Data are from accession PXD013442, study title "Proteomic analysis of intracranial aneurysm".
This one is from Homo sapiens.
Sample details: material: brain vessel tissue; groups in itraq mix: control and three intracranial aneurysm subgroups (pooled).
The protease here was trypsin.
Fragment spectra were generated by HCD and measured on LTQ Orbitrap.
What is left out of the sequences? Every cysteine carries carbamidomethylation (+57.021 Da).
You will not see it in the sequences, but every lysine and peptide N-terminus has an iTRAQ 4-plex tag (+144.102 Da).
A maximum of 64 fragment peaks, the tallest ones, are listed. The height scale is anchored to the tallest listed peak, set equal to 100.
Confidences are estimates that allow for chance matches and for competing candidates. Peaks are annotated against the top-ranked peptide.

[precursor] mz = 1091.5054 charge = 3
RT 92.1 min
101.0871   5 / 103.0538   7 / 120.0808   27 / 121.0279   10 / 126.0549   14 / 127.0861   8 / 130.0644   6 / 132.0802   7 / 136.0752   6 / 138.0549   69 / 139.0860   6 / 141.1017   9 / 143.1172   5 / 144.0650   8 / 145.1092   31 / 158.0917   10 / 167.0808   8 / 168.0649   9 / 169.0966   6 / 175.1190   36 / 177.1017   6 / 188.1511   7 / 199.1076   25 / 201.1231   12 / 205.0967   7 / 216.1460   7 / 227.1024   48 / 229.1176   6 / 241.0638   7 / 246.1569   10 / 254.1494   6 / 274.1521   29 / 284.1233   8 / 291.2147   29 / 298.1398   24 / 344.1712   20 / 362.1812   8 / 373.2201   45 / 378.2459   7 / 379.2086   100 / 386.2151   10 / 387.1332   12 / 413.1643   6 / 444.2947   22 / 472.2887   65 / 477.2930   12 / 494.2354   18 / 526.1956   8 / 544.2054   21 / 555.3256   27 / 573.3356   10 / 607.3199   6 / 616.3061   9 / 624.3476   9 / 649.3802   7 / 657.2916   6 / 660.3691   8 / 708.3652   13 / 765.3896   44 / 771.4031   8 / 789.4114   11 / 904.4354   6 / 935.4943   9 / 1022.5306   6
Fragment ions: 175.1190 y1 | 379.2086 y3 | 494.2354 y4 | 607.3199 y5 | 708.3652 y6 | 765.3896 y7 | 935.4943 y9 | 1022.5306 y10 | 274.1521 b1 | 373.2201 b2 | 472.2887 b3 | 573.3356 b4 | 660.3691 b5 | 789.4114 b6 | 904.4354 b7 | 158.0917 y1-NH3 | 362.1812 y3-NH3 | 555.3256 b4-H2O | 771.4031 b6-H2O | 246.1569 a1 | 444.2947 a3 | 177.1017 internal GF-CO | 199.1076 internal PE-CO | 201.1231 internal VT | 205.0967 internal GF | 227.1024 internal PE | 229.1176 internal DL | 298.1398 internal PEA | 387.1332 internal CPE | 544.2054 internal PEAMD | 657.2916 internal PEAMDL | 120.0808 immonium F | 145.1092 intact tag
Proposed peptide: EVVTSEDGSDCPEAMDLGTLSGIGTLDGFR (prob. 0.99)
Mods: only the fixed ones
Chemical formula: C133[13C]3H218N35[15N]O53S2
Calculated mass: 3271.4982 Da
Precursor mass error: -1.2 ppm
Intensity explained: 68%
Bonds covered: 15 of 29
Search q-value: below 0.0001
Organism: Homo sapiens
Order not fixed by the main ion series: G8-L20, G22-I23, G28-F29